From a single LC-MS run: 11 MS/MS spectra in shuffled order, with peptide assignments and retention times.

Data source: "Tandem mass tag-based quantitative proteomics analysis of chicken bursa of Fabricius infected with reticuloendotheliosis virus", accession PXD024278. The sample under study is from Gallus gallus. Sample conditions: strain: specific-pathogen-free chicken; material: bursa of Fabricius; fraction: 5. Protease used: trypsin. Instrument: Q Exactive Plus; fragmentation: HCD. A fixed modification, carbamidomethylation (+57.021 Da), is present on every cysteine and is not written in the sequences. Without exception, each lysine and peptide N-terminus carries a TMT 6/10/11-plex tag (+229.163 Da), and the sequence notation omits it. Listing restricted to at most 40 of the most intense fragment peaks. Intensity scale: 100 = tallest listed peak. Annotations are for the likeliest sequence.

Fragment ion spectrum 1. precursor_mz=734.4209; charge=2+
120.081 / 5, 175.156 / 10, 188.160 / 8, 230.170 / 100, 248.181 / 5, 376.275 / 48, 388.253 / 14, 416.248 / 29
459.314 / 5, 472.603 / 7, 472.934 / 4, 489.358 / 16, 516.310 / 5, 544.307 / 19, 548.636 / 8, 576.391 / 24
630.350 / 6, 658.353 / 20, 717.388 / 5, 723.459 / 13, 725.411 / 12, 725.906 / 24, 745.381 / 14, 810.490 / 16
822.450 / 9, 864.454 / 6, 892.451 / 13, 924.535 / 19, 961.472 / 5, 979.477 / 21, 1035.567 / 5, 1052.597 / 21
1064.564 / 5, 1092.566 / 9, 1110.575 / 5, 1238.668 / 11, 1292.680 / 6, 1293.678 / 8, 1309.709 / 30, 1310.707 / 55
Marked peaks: [(376.275, "y1 +K"), (489.358, "y2 +I"), (576.391, "y3 +S"), (723.459, "y4 +F"), (810.490, "y5 +S"), (924.535, "y6 +N"), (1052.597, "y7 +Q"), (416.248, "b1 +W"), (544.307, "b2 +Q"), (658.353, "b3 +N"), (745.381, "b4 +S"), (892.451, "b5 +F"), (979.477, "b6 +S"), (1092.566, "b7 +I"), (1035.567, "y7-NH3"), (961.472, "b6-H2O"), (388.253, "a1"), (516.310, "a2"), (630.350, "a3"), (717.388, "a4"), (864.454, "a5"), (1064.564, "a7"), (725.411, "precursor-H2O^2+"), (725.906, "precursor-NH3^2+"), (120.081, "imm. F"), (230.170, "cleaved tag")]
Proposed peptides:
* WQNSFSIK - very strong, 99%
Retention time: 26.3 min

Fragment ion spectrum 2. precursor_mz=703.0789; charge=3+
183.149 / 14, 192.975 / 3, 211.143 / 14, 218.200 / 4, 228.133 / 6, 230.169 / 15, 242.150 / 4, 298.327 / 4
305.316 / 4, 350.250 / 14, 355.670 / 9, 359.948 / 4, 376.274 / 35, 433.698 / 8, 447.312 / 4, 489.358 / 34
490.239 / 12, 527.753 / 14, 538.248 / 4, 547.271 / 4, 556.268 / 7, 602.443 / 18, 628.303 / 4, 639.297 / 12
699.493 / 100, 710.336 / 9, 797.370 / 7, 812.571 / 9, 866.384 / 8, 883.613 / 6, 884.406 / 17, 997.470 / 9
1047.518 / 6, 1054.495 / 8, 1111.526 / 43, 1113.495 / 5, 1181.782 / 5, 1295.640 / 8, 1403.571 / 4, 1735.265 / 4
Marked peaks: [(376.274, "y1 +K"), (489.358, "y2 +I"), (602.443, "y3 +L"), (699.493, "y4 +P"), (350.250, "y4^2+"), (812.571, "y5 +L"), (883.613, "y6 +A"), (639.297, "b3 +FM(ox)D"), (710.336, "b4 +A"), (797.370, "b5 +S"), (884.406, "b6 +S"), (997.470, "b7 +L"), (1054.495, "b8 +G"), (1111.526, "b9 +G"), (1295.640, "b11 +IA"), (866.384, "b6-H2O"), (183.149, "internal LP-CO"), (211.143, "internal LP"), (228.133, "internal LGG"), (242.150, "internal GIA"), (230.169, "cleaved tag")]
Proposed peptides:
* FM(ox)DASSLGGIALPLIK - very strong, 99%
Retention time: 35.7 min

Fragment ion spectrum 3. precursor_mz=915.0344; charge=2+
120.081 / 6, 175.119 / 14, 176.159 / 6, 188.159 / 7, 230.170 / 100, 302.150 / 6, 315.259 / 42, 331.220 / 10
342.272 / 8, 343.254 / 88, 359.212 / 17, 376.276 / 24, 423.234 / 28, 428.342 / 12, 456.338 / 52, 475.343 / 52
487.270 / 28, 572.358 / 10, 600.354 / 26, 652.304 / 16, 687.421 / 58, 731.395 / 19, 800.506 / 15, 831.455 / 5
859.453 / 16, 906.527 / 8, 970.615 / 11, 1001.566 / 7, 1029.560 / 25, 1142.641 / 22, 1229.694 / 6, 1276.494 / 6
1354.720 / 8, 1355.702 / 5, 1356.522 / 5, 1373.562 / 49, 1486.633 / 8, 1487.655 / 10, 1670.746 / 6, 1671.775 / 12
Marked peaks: [(376.276, "y1 +K"), (475.343, "y2 +V"), (687.421, "y4 +PD"), (800.506, "y5 +L"), (970.615, "y7 +GL"), (359.212, "b1 +E"), (487.270, "b2 +Q"), (600.354, "b3 +L"), (731.395, "b4 +M"), (859.453, "b5 +Q"), (1029.560, "b7 +GL"), (1142.641, "b8 +L"), (1354.720, "b10 +PD"), (331.220, "a1"), (572.358, "a3"), (831.455, "a5"), (1001.566, "a7"), (230.170, "cleaved tag")]
Proposed peptides:
* EQLMQGLLPDVK - very strong, 99%
Retention time: 31.0 min

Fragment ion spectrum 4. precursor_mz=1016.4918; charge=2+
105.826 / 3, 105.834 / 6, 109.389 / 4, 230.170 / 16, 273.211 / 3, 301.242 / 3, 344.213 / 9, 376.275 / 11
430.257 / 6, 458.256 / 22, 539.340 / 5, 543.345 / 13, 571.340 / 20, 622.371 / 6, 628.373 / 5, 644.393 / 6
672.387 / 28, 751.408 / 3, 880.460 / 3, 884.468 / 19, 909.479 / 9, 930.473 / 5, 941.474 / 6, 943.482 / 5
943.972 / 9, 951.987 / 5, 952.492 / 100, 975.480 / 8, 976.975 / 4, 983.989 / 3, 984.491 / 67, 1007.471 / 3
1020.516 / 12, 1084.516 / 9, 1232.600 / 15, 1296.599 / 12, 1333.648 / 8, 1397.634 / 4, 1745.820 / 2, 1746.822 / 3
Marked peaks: [(376.275, "y1 +K"), (539.340, "y2 +Y"), (344.213, "b1 +N"), (458.256, "b2 +N"), (571.340, "b3 +I"), (672.387, "b4 +T"), (884.468, "b6 +PD"), (622.371, "y3-CH4SO"), (880.460, "y5-CH4SO"), (1084.516, "y7-CH4SO"), (1296.599, "y9-CH4SO"), (430.257, "a2"), (543.345, "a3"), (644.393, "a4"), (984.491, "precursor-CH4SO^2+"), (230.170, "cleaved tag")]
Proposed peptides:
* NNITPDGM(ox)EEM(ox)YK - very strong, 99%
Retention time: 16.1 min

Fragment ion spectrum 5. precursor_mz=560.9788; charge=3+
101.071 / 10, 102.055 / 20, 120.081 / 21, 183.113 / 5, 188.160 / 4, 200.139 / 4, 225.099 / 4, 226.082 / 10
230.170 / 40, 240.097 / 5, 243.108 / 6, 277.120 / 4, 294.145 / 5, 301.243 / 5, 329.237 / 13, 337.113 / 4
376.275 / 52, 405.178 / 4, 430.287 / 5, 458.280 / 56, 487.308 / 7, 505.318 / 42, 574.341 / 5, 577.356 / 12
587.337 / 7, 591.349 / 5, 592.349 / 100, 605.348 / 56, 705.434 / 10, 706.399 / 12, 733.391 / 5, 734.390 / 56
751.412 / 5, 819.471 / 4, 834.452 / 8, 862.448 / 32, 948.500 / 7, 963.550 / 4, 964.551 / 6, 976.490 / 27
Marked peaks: [(376.275, "y1 +K"), (505.318, "y2 +E"), (592.349, "y3 +S"), (705.434, "y4 +L"), (819.471, "y5 +N"), (329.237, "b1 +V"), (458.280, "b2 +E"), (605.348, "b3 +F"), (734.390, "b4 +E"), (862.448, "b5 +Q"), (976.490, "b6 +N"), (487.308, "y2-H2O"), (574.341, "y3-H2O"), (587.337, "b3-H2O"), (301.243, "a1"), (430.287, "a2"), (577.356, "a3"), (706.399, "a4"), (834.452, "a5"), (948.500, "a6"), (243.108, "internal QN"), (277.120, "internal EF"), (405.178, "internal FEQ"), (101.071, "imm. Q"), (102.055, "imm. E"), (120.081, "imm. F"), (230.170, "cleaved tag")]
Proposed peptides:
* VEFEQNLSEK - very strong, 99%
Retention time: 22.4 min

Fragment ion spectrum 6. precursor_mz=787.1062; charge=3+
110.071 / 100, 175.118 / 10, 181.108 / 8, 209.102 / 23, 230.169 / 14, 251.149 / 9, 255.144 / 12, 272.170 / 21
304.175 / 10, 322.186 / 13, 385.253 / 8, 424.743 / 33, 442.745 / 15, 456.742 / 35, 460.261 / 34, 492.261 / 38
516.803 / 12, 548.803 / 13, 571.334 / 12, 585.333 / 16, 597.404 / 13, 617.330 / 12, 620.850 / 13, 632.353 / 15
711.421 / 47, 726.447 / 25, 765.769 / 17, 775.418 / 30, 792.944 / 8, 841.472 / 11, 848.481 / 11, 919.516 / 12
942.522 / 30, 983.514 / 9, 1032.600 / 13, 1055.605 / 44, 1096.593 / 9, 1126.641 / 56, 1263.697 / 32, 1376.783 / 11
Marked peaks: [(175.118, "y1 +R"), (272.170, "y2 +P"), (385.253, "y3 +I"), (597.404, "y5 +VI"), (726.447, "y6 +E"), (841.472, "y7 +D"), (942.522, "y8 +T"), (1055.605, "y9 +L"), (1126.641, "y10 +A"), (1263.697, "y11 +H"), (632.353, "y11^2+"), (1376.783, "y12 +L"), (792.944, "y14^2+ +HA"), (775.418, "b5"), (456.742, "b6^2+ +H"), (983.514, "b7 +A"), (492.261, "b7^2+"), (1096.593, "b8 +L"), (548.803, "b8^2+"), (617.330, "b9^2+ +H"), (255.144, "y2-NH3"), (711.421, "b5-CH4SO"), (848.481, "b6-CH4SO"), (919.516, "b7-CH4SO"), (1032.600, "b8-CH4SO"), (765.769, "precursor-CH4SO^3+"), (181.108, "internal HA-CO"), (209.102, "internal HA"), (251.149, "internal LH"), (322.186, "internal HAL"), (110.071, "imm. H"), (230.169, "cleaved tag")]
Proposed peptides:
* M(ox)AIVDHALHALTDEVIIPR - very strong, 99%
Retention time: 30.7 min

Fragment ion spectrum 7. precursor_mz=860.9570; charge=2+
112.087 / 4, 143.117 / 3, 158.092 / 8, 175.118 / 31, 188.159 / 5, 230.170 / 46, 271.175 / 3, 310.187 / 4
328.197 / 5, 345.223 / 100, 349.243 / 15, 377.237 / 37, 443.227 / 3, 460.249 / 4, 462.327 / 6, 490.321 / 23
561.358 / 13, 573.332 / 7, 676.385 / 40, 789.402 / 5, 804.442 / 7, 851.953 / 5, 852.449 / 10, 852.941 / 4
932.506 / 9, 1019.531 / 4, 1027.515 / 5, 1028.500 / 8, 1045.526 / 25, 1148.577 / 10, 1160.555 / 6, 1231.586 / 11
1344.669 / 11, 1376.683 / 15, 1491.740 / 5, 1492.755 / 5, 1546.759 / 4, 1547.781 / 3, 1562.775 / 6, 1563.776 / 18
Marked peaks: [(175.118, "y1 +R"), (345.223, "y3 +GL"), (460.249, "y4 +D"), (573.332, "y5 +I"), (789.402, "y7 +SE"), (1045.526, "y9 +QQ"), (1160.555, "y10 +D"), (1231.586, "y11 +A"), (1344.669, "y12 +L"), (377.237, "b1 +F"), (490.321, "b2 +L"), (561.358, "b3 +A"), (676.385, "b4 +D"), (804.442, "b5 +Q"), (932.506, "b6 +Q"), (1019.531, "b7 +S"), (1148.577, "b8 +E"), (1376.683, "b10 +ID"), (158.092, "y1-NH3"), (271.175, "y2-NH3"), (328.197, "y3-NH3"), (443.227, "y4-NH3"), (1027.515, "y9-H2O"), (1028.500, "y9-NH3"), (349.243, "a1"), (462.327, "a2"), (851.953, "precursor-H2O^2+"), (852.449, "precursor-NH3^2+"), (112.087, "imm. R-NH3"), (230.170, "cleaved tag")]
Proposed peptides:
* FLADQQSEIDGLR - very strong, 99%
Retention time: 25.7 min

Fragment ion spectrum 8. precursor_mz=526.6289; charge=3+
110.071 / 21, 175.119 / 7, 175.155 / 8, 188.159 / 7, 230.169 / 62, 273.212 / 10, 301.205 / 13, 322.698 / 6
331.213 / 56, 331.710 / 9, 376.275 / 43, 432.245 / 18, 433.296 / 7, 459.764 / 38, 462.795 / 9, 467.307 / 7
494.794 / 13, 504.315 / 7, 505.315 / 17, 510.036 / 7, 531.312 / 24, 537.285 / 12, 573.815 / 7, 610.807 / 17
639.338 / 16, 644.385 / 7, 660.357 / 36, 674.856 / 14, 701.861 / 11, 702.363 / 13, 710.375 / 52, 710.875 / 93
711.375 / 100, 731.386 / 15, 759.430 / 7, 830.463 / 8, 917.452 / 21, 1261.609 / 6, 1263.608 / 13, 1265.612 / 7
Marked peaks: [(376.275, "y1 +K"), (505.315, "y2 +E"), (331.213, "y3^2+ +R"), (459.764, "y6^2+ +AAD"), (573.815, "y8^2+ +VE"), (639.338, "y9^2+ +M"), (301.205, "b1 +A"), (432.245, "b2 +M"), (531.312, "b3 +V"), (660.357, "b4 +E"), (731.386, "b5 +A"), (917.452, "b7 +AD"), (537.285, "b8^2+ +R"), (644.385, "y3-NH3"), (322.698, "y3-NH3^2+"), (759.430, "y4-NH3"), (830.463, "y5-NH3"), (273.212, "a1"), (230.169, "cleaved tag")]
Proposed peptides:
* AMVEAADREK - very strong, 99%
Retention time: 13.7 min

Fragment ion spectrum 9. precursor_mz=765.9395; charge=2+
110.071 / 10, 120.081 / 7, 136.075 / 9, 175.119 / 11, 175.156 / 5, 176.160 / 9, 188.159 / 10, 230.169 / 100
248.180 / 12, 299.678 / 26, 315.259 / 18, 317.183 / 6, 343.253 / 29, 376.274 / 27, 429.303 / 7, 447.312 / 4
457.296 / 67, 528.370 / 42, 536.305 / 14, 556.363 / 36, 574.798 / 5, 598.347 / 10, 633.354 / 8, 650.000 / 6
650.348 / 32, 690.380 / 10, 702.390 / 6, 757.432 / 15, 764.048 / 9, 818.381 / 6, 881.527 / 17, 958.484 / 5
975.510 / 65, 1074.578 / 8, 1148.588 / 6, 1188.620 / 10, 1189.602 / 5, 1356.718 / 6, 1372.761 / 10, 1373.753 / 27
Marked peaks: [(376.274, "y1 +K"), (536.305, "y2 +C"), (650.348, "y3 +N"), (975.510, "y6 +PLD"), (1074.578, "y7 +V"), (1188.620, "y8 +N"), (343.253, "b1 +L"), (457.296, "b2 +N"), (556.363, "b3 +V"), (881.527, "b6 +PLD"), (958.484, "y6-NH3"), (315.259, "a1"), (429.303, "a2"), (528.370, "a3"), (230.169, "cleaved tag")]
Proposed peptides:
* LNVPLDNCK - very strong, 99%
Retention time: 24.1 min

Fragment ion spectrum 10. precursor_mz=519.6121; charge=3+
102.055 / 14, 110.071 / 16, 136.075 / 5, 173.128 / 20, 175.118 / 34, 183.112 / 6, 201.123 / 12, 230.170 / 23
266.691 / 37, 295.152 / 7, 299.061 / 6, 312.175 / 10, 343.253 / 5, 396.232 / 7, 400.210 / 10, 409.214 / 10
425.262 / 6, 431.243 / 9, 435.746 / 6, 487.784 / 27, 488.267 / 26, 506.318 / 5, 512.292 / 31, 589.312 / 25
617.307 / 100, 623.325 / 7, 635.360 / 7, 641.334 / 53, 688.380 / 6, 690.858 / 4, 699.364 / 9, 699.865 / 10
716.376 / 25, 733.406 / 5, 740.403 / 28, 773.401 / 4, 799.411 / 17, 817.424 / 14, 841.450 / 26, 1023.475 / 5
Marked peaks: [(175.118, "y1 +R"), (312.175, "y2 +H"), (425.262, "y3 +L"), (512.292, "y4 +S"), (641.334, "y5 +E"), (740.403, "y6 +V"), (841.450, "y7 +T"), (431.243, "b3 +SGG"), (488.267, "b4 +G"), (617.307, "b5 +E"), (716.376, "b6 +V"), (817.424, "b7 +T"), (295.152, "y2-NH3"), (623.325, "y5-H2O"), (799.411, "b7-H2O"), (589.312, "a5"), (688.380, "a6"), (173.128, "internal VT-CO"), (183.112, "internal VT-H2O"), (201.123, "internal VT"), (102.055, "imm. E"), (110.071, "imm. H"), (230.170, "cleaved tag")]
Proposed peptides:
* SGGGEVTVESLHR - very strong, 99%
Retention time: 13.0 min

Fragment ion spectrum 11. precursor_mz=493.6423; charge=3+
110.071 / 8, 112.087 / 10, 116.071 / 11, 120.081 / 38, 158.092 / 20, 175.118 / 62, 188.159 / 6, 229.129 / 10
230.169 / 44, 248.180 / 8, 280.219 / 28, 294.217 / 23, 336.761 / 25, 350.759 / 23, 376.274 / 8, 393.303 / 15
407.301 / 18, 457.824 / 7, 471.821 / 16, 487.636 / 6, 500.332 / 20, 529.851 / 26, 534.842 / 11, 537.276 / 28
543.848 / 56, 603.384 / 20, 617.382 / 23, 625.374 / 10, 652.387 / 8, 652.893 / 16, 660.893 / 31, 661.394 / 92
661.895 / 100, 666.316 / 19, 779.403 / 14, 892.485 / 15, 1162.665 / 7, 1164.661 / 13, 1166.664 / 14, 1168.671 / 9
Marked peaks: [(175.118, "y1 +R"), (537.276, "y5"), (666.316, "y6 +E"), (779.403, "y7 +L"), (892.485, "y8 +L"), (294.217, "b1^2+ +K"), (350.759, "b2^2+ +L"), (407.301, "b3^2+ +L"), (471.821, "b4^2+ +E"), (500.332, "b5^2+ +G"), (543.848, "b6^2+ +S"), (617.382, "b7^2+ +F"), (652.893, "b8^2+ +A"), (158.092, "y1-NH3"), (229.129, "y2-NH3"), (534.842, "b6-H2O^2+"), (487.636, "precursor-H2O^3+"), (112.087, "imm. R-NH3"), (120.081, "imm. F"), (230.169, "cleaved tag")]
Proposed peptides:
* KLLEGSFAR - very strong, 99%
Retention time: 19.9 min